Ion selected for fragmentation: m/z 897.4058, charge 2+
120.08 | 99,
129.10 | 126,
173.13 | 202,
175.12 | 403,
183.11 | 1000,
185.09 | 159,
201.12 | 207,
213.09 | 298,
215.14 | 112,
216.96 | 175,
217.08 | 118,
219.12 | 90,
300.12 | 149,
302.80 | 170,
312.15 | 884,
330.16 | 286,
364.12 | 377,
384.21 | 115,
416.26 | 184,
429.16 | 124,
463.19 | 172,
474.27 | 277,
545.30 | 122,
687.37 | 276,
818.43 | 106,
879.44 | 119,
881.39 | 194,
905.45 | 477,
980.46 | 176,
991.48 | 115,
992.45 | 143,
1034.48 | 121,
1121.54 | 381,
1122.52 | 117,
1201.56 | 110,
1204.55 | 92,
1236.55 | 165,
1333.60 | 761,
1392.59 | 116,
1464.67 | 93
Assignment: VTEMPDSESMAAELQR 99%
Modified residues: none; Calculated mass: 1792.7971 Da; Share of listed intensity explained: 69%; Backbone bonds with an ion: 12 of 15; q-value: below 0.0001; Protein match: DNA mismatch repair protein MutS (mutS, B4F220); Protein positions: 158-173; Observed mass: 1792.797 Da
Identified fragments:
173.13 → a(2)
175.12 → y(1)
183.11 → b(2)-H2O
185.09 → internal PD-CO
201.12 → b(2)
213.09 → internal PD
217.08 → internal SE
300.12 → internal PDS
312.15 → b(3)-H2O
330.16 → b(3)
416.26 → y(3)
429.16 → internal PDSE
545.30 → y(4)
687.37 → y(6)
818.43 → y(7)
905.45 → y(8)
1034.48 → y(9)
1121.54 → y(10)
1236.55 → y(11)
1333.60 → y(12)
1464.67 → y(13)

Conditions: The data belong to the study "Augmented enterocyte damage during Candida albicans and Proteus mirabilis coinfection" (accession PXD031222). Organisms in this study: Candida albicans and Proteus mirabilis HI4320. Conditions of this sample: strain: HI4320; medium: KBM cell culture medium; treatment: none (unconditioned medium); time: 5 h. Digestion protease: trypsin. These spectra were measured on Q Exactive HF.